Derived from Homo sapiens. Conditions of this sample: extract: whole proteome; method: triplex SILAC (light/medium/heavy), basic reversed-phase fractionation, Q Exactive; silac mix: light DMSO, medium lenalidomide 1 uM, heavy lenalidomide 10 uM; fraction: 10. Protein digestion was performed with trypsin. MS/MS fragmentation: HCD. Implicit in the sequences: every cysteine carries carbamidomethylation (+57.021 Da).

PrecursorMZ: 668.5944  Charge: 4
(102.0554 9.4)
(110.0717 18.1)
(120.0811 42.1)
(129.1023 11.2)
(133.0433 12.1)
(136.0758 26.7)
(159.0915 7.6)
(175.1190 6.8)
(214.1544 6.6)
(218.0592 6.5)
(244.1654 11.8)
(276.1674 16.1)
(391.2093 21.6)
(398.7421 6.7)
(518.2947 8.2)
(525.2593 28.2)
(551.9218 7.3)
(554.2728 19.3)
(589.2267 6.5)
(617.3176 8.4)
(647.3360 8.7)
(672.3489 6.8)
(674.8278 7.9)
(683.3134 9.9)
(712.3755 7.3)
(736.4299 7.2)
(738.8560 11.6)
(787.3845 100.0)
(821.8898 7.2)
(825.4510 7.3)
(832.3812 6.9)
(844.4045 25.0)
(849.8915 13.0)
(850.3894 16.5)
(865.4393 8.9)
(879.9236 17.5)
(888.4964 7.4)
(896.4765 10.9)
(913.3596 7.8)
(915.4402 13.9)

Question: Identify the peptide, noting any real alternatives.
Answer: QLLKDMLAANPQDRPDAFELETR
Confidence in the match: 99%

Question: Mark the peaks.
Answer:
175.1190 → y1
276.1674 → y2
518.2947 → y4
647.3360 → y5
865.4393 → y7
617.3176 → y10(2+)
674.8278 → y11(2+)
738.8560 → y12(2+)
787.3845 → y13(2+)
525.2593 → y13(3+)
844.4045 → y14(2+)
879.9236 → y15(2+)
915.4402 → y16(2+)
712.3755 → b6-NH3
825.4510 → b7-NH3
214.1544 → a2
102.0554 → E immonium
120.0811 → F immonium

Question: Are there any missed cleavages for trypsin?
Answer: Yes; the enzyme missed 1, after K4.

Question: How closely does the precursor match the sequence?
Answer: m/z (calc) = 668.5932; error = +1.8 ppm.

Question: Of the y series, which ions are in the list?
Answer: y1, y2, y4, y5, y7, y10, y11, y12, y13, y14, y15 and y16.